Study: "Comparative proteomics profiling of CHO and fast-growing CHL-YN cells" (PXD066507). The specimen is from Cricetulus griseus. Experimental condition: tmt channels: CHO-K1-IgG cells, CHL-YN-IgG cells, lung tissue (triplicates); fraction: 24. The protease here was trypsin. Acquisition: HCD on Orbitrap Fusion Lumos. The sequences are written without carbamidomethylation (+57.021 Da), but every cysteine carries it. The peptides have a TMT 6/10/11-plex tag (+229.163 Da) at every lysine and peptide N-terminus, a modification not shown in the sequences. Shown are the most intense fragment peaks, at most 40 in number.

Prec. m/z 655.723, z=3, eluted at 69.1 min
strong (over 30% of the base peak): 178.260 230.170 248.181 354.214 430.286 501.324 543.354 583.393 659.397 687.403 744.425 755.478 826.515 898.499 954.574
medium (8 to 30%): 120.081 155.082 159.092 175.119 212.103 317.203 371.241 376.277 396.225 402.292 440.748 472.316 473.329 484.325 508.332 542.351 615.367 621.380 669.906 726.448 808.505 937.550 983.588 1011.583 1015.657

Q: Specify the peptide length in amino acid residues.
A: The peptide has 17 residues.

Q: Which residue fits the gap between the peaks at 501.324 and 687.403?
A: The step is 186.079; tryptophan (W) has residue mass 186.079 and matches it.

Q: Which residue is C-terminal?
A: Residue: arginine (R).

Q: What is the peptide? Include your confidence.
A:
1. SLAWGPGLQATAVLPVR (very high)

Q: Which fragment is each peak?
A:
b3	501.324
b5	744.425
b7	898.499
y8	826.515
y7	755.478
cleaved tag	230.170
b4	687.403
y9	954.574
b2	430.286
y5	583.393
y3-NH3	354.214
y3	371.241
y1	175.119
y4	484.325
internal GP	155.082
internal GPG	212.103
b8	1011.583
b1	317.203
a3	473.329
y9-NH3	937.550
internal PGLQ	396.225
a8	983.588
Imm-W	159.092
y8-H2O	808.505
a2	402.292

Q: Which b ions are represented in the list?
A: b1, b2, b3, b4, b5, b7 and b8.